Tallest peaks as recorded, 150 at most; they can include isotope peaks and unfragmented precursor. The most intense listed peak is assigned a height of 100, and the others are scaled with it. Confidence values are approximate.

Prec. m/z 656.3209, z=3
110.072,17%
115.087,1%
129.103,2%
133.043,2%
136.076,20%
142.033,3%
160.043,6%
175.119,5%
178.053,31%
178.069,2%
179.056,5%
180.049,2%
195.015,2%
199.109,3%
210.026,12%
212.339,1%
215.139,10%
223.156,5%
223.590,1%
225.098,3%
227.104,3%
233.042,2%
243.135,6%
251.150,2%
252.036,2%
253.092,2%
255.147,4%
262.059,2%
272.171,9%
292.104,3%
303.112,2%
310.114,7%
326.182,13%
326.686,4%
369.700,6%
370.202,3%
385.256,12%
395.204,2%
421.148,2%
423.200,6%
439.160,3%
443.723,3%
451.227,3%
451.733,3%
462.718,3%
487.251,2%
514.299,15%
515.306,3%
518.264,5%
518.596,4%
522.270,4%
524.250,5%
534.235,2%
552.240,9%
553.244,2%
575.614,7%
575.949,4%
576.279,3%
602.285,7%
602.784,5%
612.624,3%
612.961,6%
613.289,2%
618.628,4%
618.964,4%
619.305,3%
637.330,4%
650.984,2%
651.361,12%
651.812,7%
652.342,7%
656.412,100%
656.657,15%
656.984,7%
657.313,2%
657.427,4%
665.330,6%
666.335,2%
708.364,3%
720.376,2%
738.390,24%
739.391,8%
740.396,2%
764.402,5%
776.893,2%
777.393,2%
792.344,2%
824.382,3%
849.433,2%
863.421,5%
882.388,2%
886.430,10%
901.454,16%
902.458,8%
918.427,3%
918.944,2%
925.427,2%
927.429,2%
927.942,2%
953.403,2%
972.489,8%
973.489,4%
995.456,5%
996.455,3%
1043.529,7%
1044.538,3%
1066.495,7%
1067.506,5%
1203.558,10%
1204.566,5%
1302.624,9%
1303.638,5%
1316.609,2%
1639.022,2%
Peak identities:
738.390 → y6
136.076 → imm Y
110.072 → imm H
901.454 → y7
514.299 → y4
326.182 → y5^2+
651.361 → y5
385.256 → y3
1203.558 → y10
215.139 → a2
552.240 → b5
272.171 → y2
1302.624 → y11
902.458 → y7 isotope
739.391 → y6 isotope
972.489 → y8
1066.495 → b10
310.114 → internal GDH
1043.529 → y9
651.812 → y11^2+
602.285 → y10^2+
575.614 → y15^3+
665.330 → b6
243.135 → b2
369.700 → y6^2+
423.200 → internal GDHI
524.250 → a5
1204.566 → y10 isotope
1303.638 → y11 isotope
1067.506 → b10 isotope
602.784 → y10^2+ isotope
175.119 → y1
764.402 → b7
995.456 → b9
223.156 → internal HI-28
973.489 → y8 isotope
522.270 → y9^2+
326.686 → y5^2+ isotope
255.147 → y2-17
618.964 → y16^3+ isotope
637.330 → a6
575.949 → y15^3+ isotope
618.628 → y16^3+
451.227 → y7^2+
1044.538 → y9 isotope
708.364 → y12^2+
451.733 → y7^2+ isotope
576.279 → y15^3+ 2nd isotope
515.306 → y4 isotope
918.427 → y16-18^2+
225.098 → internal SH
462.718 → b8^2+
996.455 → b9 isotope
439.160 → internal EGDH
370.202 → y6^2+ isotope
553.244 → b5 isotope
777.393 → y13^2+ isotope
251.150 → internal HI
1316.609 → b12
666.335 → b6 isotope
776.893 → y13^2+
303.112 → internal C(+57.02)AA
927.429 → y16^2+
740.396 → y6 2nd isotope
133.043 → imm C(cam)
253.092 → internal DH
720.376 → y6-18
534.235 → b5-18
Possible peptides:
- IEGDHIVC(+57.02)AAYSHELPR [high, 99%]
Theoretical neutral mass: 1965.9367 Da
Precursor error: +2.1 ppm
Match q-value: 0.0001
Precursor neutral mass: 1965.941 Da
Residues whose order the peaks leave open: G3-D4

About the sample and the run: Digestion enzyme: trypsin. Note that the data were acquired on Q Exactive with HCD fragmentation.